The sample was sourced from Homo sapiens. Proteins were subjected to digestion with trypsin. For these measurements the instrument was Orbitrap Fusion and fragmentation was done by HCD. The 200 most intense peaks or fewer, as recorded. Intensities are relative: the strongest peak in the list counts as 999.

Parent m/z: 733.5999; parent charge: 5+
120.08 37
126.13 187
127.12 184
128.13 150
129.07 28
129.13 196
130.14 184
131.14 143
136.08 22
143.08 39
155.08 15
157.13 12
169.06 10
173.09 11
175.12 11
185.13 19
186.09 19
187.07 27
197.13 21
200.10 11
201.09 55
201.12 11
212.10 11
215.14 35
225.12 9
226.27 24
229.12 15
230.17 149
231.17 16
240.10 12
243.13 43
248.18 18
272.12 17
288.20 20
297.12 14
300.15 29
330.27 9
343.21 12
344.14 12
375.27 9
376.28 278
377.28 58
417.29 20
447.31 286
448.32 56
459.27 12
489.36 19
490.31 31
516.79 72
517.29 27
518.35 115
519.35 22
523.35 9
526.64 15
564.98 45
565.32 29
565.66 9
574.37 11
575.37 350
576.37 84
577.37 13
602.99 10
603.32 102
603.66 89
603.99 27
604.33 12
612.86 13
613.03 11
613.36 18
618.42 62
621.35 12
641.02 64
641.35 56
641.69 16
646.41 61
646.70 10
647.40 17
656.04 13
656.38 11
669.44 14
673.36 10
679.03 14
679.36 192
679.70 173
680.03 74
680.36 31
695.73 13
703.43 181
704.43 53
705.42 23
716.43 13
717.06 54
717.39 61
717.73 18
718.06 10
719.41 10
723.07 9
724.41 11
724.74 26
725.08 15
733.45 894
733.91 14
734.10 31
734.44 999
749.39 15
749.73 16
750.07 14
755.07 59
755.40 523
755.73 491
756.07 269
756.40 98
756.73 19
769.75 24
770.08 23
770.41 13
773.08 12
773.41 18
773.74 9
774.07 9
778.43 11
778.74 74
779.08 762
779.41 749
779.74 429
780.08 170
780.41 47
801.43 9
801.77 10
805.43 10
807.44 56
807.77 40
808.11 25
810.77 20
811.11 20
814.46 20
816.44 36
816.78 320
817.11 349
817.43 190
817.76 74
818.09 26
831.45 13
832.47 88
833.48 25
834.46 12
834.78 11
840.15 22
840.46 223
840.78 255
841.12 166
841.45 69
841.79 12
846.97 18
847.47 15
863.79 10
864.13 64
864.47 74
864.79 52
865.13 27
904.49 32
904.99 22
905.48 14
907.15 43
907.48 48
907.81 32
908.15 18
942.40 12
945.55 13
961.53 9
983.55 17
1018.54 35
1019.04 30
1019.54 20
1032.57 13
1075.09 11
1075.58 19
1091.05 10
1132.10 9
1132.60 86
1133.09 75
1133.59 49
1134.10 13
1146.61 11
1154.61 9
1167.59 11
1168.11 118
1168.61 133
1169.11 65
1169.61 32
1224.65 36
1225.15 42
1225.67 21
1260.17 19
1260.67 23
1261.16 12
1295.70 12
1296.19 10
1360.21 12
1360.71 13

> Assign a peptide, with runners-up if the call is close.
[TMT6plex]-NK[TMT6plex]SEDSTK[TMT6plex]DDIDLDALAAEIEGAGAAK[TMT6plex]
Conf.: 99%

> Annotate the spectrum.
376.28: y1
447.31: y2
518.35: y3
575.37: y4
646.41: y5
703.43: y6
832.47: y7
945.55: y8
459.27: b4 2+
1032.57: b5
516.79: b5 2+
526.64: b8 3+
846.97: b9 2+
564.98: b9 3+
904.49: b10 2+
603.32: b10 3+
641.02: b11 3+
1018.54: b12 2+
679.36: b12 3+
1075.09: b13 2+
717.06: b13 3+
1132.60: b14 2+
755.40: b14 3+
1168.11: b15 2+
779.08: b15 3+
1224.65: b16 2+
816.78: b16 3+
1260.17: b17 2+
840.46: b17 3+
1295.70: b18 2+
864.13: b18 3+
1360.21: b19 2+
907.15: b19 3+
814.46: y7-H2O
129.07: internal-GA
143.08: internal-AA
157.13: internal-AL-CO
173.09: internal-AE-CO
185.13: internal-AL
186.09: internal-GAG
187.07: internal-DA
200.10: internal-AGA
201.09: internal-AE
215.14: internal-EI-CO
225.12: internal-EI-H2O
243.13: internal-EI
272.12: internal-AAE
300.15: internal-LDA
344.14: internal-DDI
230.17: intact tag
126.13: reporter
127.12: reporter
128.13: reporter
129.13: reporter
130.14: reporter
131.14: reporter
231.17: intact tag isotope
377.28: y1 isotope
448.32: y2 isotope
517.29: b5 2+ isotope
519.35: y3 isotope
565.32: b9 3+ isotope
576.37: y4 isotope
577.37: y4 2nd isotope
603.66: b10 3+ isotope
603.99: b10 3+ 2nd isotope
604.33: b10 3+ 3rd isotope
641.35: b11 3+ isotope
641.69: b11 3+ 2nd isotope
679.70: b12 3+ isotope
680.03: b12 3+ 2nd isotope
680.36: b12 3+ 3rd isotope
704.43: y6 isotope
717.39: b13 3+ isotope
717.73: b13 3+ 2nd isotope
718.06: b13 3+ 3rd isotope
755.73: b14 3+ isotope
756.07: b14 3+ 2nd isotope
756.40: b14 3+ 3rd isotope
779.41: b15 3+ isotope
779.74: b15 3+ 2nd isotope
780.08: b15 3+ 3rd isotope
817.11: b16 3+ isotope
817.43: b16 3+ 2nd isotope
817.76: b16 3+ 3rd isotope
833.48: y7 isotope
840.78: b17 3+ isotope
841.12: b17 3+ 2nd isotope
841.45: b17 3+ 3rd isotope
847.47: b9 2+ isotope
864.47: b18 3+ isotope
864.79: b18 3+ 2nd isotope
865.13: b18 3+ 3rd isotope
904.99: b10 2+ isotope
907.48: b19 3+ isotope
907.81: b19 3+ 2nd isotope
908.15: b19 3+ 3rd isotope
1019.04: b12 2+ isotope
1019.54: b12 2+ 2nd isotope
1168.61: b15 2+ isotope
1169.11: b15 2+ 2nd isotope
1169.61: b15 2+ 3rd isotope
1225.15: b16 2+ isotope
1260.67: b17 2+ isotope
1261.16: b17 2+ 2nd isotope
1296.19: b18 2+ isotope
1360.71: b19 2+ isotope